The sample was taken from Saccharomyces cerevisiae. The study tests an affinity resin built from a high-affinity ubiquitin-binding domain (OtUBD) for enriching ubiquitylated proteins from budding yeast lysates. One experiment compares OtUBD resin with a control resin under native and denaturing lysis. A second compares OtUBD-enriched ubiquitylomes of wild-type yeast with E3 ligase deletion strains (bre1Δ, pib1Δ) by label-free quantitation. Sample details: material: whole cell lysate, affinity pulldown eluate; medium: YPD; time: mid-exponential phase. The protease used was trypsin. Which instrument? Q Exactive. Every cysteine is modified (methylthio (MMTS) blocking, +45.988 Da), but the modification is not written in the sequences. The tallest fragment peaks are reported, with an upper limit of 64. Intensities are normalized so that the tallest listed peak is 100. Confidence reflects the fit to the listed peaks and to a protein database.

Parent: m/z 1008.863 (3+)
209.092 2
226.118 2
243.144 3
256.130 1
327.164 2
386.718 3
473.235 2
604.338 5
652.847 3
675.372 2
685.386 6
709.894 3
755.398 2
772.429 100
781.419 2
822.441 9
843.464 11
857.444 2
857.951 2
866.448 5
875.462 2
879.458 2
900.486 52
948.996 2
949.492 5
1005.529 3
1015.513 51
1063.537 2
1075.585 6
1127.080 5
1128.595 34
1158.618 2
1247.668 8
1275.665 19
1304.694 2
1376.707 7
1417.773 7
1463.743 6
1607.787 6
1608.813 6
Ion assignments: y6 (604.338); y7 (675.372); y8 (772.429); y8²⁺ (386.718); y9 (843.464); y10 (900.486); y11 (1015.513); y12 (1128.595); y13 (1275.665); y14 (1376.707); y15 (1463.743); y17 (1607.787); b2 (243.144); b4 (473.235); b6 (685.386); b7 (822.441); b8 (879.458); b10 (1075.585); b12 (1247.668); b13 (1304.694); b13²⁺ (652.847); b14 (1417.773); b16²⁺ (781.419); b18²⁺ (875.462); b19²⁺ (948.996); b20²⁺ (1005.529); b23²⁺ (1127.080); y8-NH3 (755.398); b2-NH3 (226.118); b3-NH3 (327.164); b11-H2O (1158.618); b18-H2O²⁺ (866.448); internal PAS (256.130)
Ranked matches: {"NKTELVHGPVTAGLGSSTFLDGAPASSAAIR": "99%"}
Mods: none
Explained intensity: 94%
Bond coverage: 19 of 30
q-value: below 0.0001
Protein's organism: Saccharomyces cerevisiae
Stretches of unproven order: N1-K2, T3-E4, L5-V6, P9-V10, T11-A12, G15-S16, S26-R31